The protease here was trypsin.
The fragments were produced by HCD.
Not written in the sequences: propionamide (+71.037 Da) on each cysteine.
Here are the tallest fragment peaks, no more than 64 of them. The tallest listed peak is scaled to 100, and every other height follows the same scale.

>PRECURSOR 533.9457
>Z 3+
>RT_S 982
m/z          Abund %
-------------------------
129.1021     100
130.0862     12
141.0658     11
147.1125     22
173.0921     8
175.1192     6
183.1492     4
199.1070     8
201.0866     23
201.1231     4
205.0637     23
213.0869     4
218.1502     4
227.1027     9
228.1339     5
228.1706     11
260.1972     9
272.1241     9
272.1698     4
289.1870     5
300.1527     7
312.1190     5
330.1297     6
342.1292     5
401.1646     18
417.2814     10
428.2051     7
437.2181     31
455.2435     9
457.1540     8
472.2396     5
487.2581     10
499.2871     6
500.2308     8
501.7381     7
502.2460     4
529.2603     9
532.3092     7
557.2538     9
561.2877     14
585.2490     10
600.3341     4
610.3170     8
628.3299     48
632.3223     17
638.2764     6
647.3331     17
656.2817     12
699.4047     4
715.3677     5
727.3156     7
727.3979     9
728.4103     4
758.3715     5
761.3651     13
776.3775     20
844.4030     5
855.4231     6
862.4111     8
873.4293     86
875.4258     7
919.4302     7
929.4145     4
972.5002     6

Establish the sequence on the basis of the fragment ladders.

At charge 3+, a precursor m/z of 533.9457 gives a neutral mass of 1598.815 Da.

Starting from water plus a proton (19.018), the y series reads from the C-terminus:
y1 147.1125: +128.0947 = K
y2 218.1502: +71.0377 = A
y3 289.1870: +71.0368 = A
y4 417.2814: +128.0944 = K
y5 532.3092: +115.0278 = D
y6 647.3331: +115.0239 = D
y7 776.3775: +129.0444 = E
y8 873.4293: +97.0518 = P
y9 972.5002: +99.0709 = V
What remains between the final y ion and the whole peptide (MH+)? 627.32 = a gap (residues unknown)

b ladder as read from the N-terminus, with a proton (1.007) as the base:
b2 228.1706: +227.1633 = a gap (could be K + V, in either order)
b ion 499.2871: +271.1165 = a gap (could be C(+71.04) + P, or D + R, in either order)
b ion 628.3299: +129.0428 = E
b ion 727.3979: +99.0680 = V

These steps get as far as {227.1633}{271.1165}EVPEDDKAAK, leaving the gaps open.

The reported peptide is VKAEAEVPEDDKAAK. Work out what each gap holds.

- VK: calculated 227.163, observed 227.1633
- AEA: calculated 271.117, observed 271.1165
The peptide's calculated mass is 1598.815 Da.

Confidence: high, 99%
Marked peaks: y1-H2O at 129.10, y8 at 873.43, b6 at 628.33, y8²⁺ at 437.22, int. AE at 201.09, y1 at 147.11, y7 at 776.38, int. AEAE at 401.16, y6 at 647.33, y1-NH3 at 130.09, b2 at 228.17, int. PEDDK at 585.25, y4 at 417.28, int. AEA at 272.12, int. PE at 227.10, b7 at 727.40, int. PEDD at 457.15, int. PE-CO at 199.11, b6-H2O at 610.32, int. AE-CO at 173.09, y5 at 532.31, int. AEV at 300.15, int. EAE at 330.13, b5 at 499.29, y8-H2O at 855.42, y9 at 972.50, y7-H2O at 758.37, int. PED at 342.13, y3 at 289.19, int. EAE-H2O at 312.12, y2 at 218.15, a7 at 699.40, a6 at 600.33, y2-NH3 at 201.12